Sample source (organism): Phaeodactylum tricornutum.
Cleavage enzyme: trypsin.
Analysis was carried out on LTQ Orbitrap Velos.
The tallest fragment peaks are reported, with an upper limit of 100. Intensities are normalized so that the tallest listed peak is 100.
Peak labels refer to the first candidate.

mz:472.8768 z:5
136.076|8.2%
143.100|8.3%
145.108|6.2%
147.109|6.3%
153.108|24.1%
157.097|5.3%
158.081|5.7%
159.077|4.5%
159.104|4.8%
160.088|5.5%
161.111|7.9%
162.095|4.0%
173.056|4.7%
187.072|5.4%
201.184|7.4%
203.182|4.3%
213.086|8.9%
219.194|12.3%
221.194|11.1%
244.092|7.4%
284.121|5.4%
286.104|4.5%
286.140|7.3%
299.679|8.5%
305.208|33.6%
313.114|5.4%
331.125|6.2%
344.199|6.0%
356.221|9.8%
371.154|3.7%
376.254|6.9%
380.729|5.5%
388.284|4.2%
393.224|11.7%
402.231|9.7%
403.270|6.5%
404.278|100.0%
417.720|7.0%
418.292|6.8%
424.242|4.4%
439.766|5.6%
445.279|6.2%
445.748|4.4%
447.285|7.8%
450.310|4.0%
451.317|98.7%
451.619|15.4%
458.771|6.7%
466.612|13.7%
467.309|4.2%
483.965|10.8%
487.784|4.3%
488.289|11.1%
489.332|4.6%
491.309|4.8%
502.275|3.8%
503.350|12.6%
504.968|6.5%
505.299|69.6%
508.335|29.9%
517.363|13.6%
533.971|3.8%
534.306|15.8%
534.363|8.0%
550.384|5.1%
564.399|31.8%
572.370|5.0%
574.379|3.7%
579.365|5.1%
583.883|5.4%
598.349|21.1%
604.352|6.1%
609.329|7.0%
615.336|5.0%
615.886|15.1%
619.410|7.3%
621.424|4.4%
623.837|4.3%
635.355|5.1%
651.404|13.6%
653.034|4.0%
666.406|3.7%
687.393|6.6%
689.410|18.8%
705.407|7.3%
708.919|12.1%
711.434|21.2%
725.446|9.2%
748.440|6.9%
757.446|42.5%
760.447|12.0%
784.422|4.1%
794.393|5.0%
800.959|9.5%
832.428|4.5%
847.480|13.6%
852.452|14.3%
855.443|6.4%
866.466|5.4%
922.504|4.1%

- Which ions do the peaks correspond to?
  - y1, 451.317
- y2, 598.349
- y2^2, 299.679
- y3, 711.434
- y3^2, 356.221
- y4^2, 572.370
- y5^2, 615.886
- y6^2, 651.404
- y7^2, 708.919
- y8^2, 757.446
- y8^3, 505.299
- y9^2, 800.959
- y9^3, 534.306
- y12^2, 922.504
- y12^3, 615.336
- y13^3, 653.034
- b1, 404.278
- b2, 517.363
- b3, 574.379
- b4, 689.410
- b5, 760.447
- b6, 847.480
- y5-CH4SO^2, 583.883
- y8-CH4SO^2, 725.446
- y8-H2O^2, 748.440
- internal AS, 159.077
- internal GD, 173.056
- internal DA, 187.072
- internal PD, 213.086
- internal GDA, 244.092
- internal PDA, 284.121
- internal IGD, 286.140
- internal GDAS, 331.125
- internal DASP, 371.154

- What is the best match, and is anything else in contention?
  (itraq8)-VIGDASPDASK(itraq8)LM(ox)K(itraq8) 99%

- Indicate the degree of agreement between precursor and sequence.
  Calculated m/z: 472.8783; error: -3.1 ppm.

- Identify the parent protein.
  Thioredoxin domain-containing protein (PTTT1_LOCUS14042, A0A8J9X0Y8), residues 121 to 134.